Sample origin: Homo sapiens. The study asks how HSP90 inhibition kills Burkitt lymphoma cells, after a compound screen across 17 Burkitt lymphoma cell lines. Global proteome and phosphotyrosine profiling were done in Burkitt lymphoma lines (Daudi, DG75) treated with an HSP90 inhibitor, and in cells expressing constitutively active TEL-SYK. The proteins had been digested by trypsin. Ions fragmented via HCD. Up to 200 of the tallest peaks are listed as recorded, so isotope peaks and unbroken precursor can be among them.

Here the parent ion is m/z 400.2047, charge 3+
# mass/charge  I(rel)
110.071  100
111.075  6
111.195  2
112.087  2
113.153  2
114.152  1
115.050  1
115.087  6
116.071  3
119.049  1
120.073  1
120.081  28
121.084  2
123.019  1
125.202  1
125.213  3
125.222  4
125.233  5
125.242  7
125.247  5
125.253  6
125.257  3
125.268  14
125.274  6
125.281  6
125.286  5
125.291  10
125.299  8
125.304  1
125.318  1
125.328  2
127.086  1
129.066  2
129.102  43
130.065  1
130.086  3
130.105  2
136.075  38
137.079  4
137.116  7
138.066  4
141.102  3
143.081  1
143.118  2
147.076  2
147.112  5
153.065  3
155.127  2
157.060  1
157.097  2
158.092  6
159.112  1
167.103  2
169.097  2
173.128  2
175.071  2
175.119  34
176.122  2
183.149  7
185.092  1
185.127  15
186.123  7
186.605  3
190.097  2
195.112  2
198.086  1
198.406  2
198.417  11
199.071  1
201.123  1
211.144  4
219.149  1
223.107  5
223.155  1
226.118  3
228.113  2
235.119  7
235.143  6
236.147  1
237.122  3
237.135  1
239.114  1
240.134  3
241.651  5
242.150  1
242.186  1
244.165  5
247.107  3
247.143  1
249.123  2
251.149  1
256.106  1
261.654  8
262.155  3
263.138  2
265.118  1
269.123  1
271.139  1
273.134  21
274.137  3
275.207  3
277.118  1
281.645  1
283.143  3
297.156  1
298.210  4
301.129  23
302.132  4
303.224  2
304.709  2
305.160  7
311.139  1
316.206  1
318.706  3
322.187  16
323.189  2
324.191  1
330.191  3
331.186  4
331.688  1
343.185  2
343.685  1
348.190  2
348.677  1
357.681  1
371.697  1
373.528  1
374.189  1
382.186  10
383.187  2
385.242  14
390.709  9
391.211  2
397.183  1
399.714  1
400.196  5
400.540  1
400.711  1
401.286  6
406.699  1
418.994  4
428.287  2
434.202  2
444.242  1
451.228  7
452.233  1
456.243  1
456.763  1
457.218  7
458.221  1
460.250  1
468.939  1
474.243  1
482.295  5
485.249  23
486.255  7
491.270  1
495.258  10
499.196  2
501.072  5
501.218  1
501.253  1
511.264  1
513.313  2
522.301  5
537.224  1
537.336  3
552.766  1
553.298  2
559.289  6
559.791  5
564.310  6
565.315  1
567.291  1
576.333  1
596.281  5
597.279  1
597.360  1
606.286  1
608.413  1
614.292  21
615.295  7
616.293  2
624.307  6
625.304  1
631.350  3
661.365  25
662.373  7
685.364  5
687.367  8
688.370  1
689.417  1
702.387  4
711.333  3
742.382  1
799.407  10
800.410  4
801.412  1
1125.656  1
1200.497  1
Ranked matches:
1. HYVGKEYFR, 0.99
Modifications: none
Chemical formula: C57H79N15O14
Calculated monoisotopic mass: 1197.5931 Da
Precursor error: -0.7 ppm
Observed mass: 1197.592 Da
Identified fragments:
175.119  y_1
322.187  y_2
485.249  y_3
614.292  y_4
742.382  y_5
371.697  y_5^2
799.407  y_6
301.129  b_2
457.218  b_4
357.681  b_6^2
158.092  y_1-17
305.160  y_2-17
596.281  y_4-18
382.186  b_3-18
348.677  b_6-18^2
273.134  a_2
129.102  int. VG-28
157.097  int. VG
186.123  int. GK
235.143  int. YV-28
263.138  int. YV
283.143  int. YF-28
311.139  int. YF
110.071  Imm-H
112.087  Imm-R-17
120.081  Imm-F
136.075  Imm-Y
111.075  Imm-H 13C
121.084  Imm-F 13C
130.105  int. VG-28 13C
137.079  Imm-Y 13C
176.122  y_1 13C
236.147  int. YV-28 13C
274.137  a_2 13C
302.132  b_2 13C
323.189  y_2 13C
383.187  b_3-18 13C
458.221  b_4 13C
486.255  y_3 13C
615.295  y_4 13C
616.293  y_4 13C2
800.410  y_6 13C
801.412  y_6 13C2